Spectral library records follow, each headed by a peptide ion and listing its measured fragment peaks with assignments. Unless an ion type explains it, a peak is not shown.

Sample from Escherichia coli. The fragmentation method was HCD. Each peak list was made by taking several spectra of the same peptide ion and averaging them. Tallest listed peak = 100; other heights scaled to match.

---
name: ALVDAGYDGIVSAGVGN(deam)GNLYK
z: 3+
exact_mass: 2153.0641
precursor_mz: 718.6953
mz: [766.373,922.463,185.128,157.134,1080.532,862.394,594.325,709.352,993.500,310.176,865.441,1179.600,216.098,169.097,159.077,284.197,399.223,187.108,470.261,844.383,957.471,690.346,423.260,215.103,187.072,749.350]
h: [100.0,62.5,51.0,43.5,34.4,25.3,24.7,19.9,17.7,17.6,16.9,13.6,12.8,10.4,10.0,9.5,7.9,7.4,7.3,6.0,6.0,5.7,5.7,4.8,4.7,4.7]
ann: ["y7","y9","b2","a2","y11","b9","y5","y6","y10","y2","y8","y12","internal SAG","internal VS-H2O","internal SA","b3","b4","internal VS","b5","b9-H2O","b10-H2O","b7","y3","internal VD","internal DA","y7-NH3"]
Confidence in the match: 95%

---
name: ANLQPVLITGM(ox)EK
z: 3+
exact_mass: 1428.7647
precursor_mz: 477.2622
mz: [581.254,517.256,694.336,186.085,427.225,480.208,807.418,299.169,129.101,630.337,743.423,416.211,623.343,736.429,410.201,524.281,606.318,147.111,310.209,276.154]
h: [100.0,56.7,46.2,39.7,37.4,36.8,34.7,34.4,31.4,24.5,24.5,18.7,16.7,15.2,14.5,13.8,12.6,12.2,11.6,9.8]
ann: ["y5","y5-CH4SO","y6","b2","b4","y4","y7","b3","y1-H2O","y6-CH4SO","y7-CH4SO","y4-CH4SO","b6","b7","b4-NH3","b5","b6-NH3","y1","internal PVL","y2"]
Confidence in the match: 99%

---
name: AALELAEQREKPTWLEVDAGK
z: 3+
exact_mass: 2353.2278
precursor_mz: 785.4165
mz: [985.523,928.981,275.172,1115.576,1050.043,256.166,385.209,1041.041,1106.590,204.135,738.061,893.461,618.310,731.395,917.473,390.199,489.268,558.290,828.940,357.216,1018.521,1111.576,356.219,977.013,186.124,920.471,726.383,761.740,820.429,779.414,199.108,884.456]
h: [100.0,93.8,91.0,81.5,80.1,63.9,58.5,47.5,38.2,37.6,35.1,34.6,33.6,33.5,33.0,31.5,28.8,28.1,23.6,21.3,19.7,18.3,16.4,15.1,13.5,13.2,13.1,12.1,11.0,10.8,10.7,10.5]
ann: ["y17(2+)","y16(2+)","y3","y10","y18(2+)","b3","b4","y18-H2O(2+)","y19(2+)","y2","y19(3+)","y15(2+)","y6","y7","y8","y4","y5","y10(2+)","y14(2+)","a4","y9","b10","internal LEL","y17-NH3(2+)","y2-H2O","y16-NH3(2+)","internal PTWLEV","y20(3+)","y14-NH3(2+)","p-H2O(3+)","internal PT","y15-H2O(2+)"]
Confidence in the match: 99%

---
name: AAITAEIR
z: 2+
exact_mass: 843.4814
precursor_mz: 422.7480
mz: [86.097,589.330,488.283,115.087,288.203,143.081,702.414,175.119,215.139,187.144,157.133,417.246,271.176,197.128,302.134,173.092,256.165,158.092,185.128,74.061,378.224,102.055,84.045,342.705,773.452,572.306,571.320,145.097,201.087,357.213,684.404,339.203]
h: [100.0,52.7,19.8,19.5,19.4,14.3,13.5,11.2,7.0,6.2,6.2,4.4,3.6,3.4,3.1,2.9,2.8,2.6,2.2,2.0,2.0,1.9,1.9,1.8,1.7,1.4,1.4,1.4,1.4,1.4,1.2,1.0]
ann: ["L/I immonium","y5","y4","a2","y2","b2","y6","y1","internal IT","internal IT-CO","internal AI-CO","y3","y2-NH3","internal IT-H2O","internal TAE","internal TA","b3","y1-NH3","internal AI","T immonium","y7-H2O(2+)","E immonium","E-H2O immonium","y6-H2O(2+)","y7","y5-NH3","y5-H2O","internal TA-CO","internal AE","b4","y6-H2O","b4-H2O"]
Confidence in the match: 90%
Runners-up: AAITAELR - 10%